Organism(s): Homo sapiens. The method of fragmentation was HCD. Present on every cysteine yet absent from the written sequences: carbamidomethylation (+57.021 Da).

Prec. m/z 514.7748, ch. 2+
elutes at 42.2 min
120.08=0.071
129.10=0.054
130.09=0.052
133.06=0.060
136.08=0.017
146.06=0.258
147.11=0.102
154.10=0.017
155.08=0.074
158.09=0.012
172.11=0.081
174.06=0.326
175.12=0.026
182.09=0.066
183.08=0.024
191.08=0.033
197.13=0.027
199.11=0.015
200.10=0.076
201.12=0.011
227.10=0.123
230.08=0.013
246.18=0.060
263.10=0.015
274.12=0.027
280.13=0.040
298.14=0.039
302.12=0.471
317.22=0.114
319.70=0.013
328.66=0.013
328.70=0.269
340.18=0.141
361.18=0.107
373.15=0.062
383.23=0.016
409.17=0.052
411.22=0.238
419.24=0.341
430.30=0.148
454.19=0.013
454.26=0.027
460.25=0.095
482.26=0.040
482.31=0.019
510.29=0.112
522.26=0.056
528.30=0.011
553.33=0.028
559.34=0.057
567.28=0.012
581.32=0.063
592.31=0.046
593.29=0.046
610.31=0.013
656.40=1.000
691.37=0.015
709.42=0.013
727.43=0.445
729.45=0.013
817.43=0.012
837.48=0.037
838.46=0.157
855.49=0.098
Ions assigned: 147.11 is y1, 246.18 is y2, 317.22 is y3, 430.30 is y4, 559.34 is y5, 656.40 is y6, 328.70 is y6++, 727.43 is y7, 855.49 is y8, 174.06 is b1, 302.12 is b2, 373.15 is b3, 129.10 is y1-H2O, 130.09 is y1-NH3, 319.70 is y6-H2O++, 709.42 is y7-H2O, 837.48 is y8-H2O, 838.46 is y8-NH3, 419.24 is y8-H2O++, 146.06 is a1, 274.12 is a2, 172.11 is int. QA-CO, 199.11 is int. PE-CO, 200.10 is int. QA, 227.10 is int. PE, 280.13 is int. APE-H2O, 298.14 is int. APE, 340.18 is int. PEL, 411.22 is int. APEL, 510.29 is int. PELAV
Suggested sequence: [Acetyl]-MQAPELAVK (99%)
Modifications: acetylation on the N-terminus
Calculated mass: 1027.5372 Da
Share of listed intensity explained: 81%
Protein match: 2-amino-3-carboxymuconate-6-semialdehyde decarboxylase (ACMSD, Q8TDX5)
Taxon: Homo sapiens
Neutral mass: 1027.535 Da
Order not fixed by the main ion series: none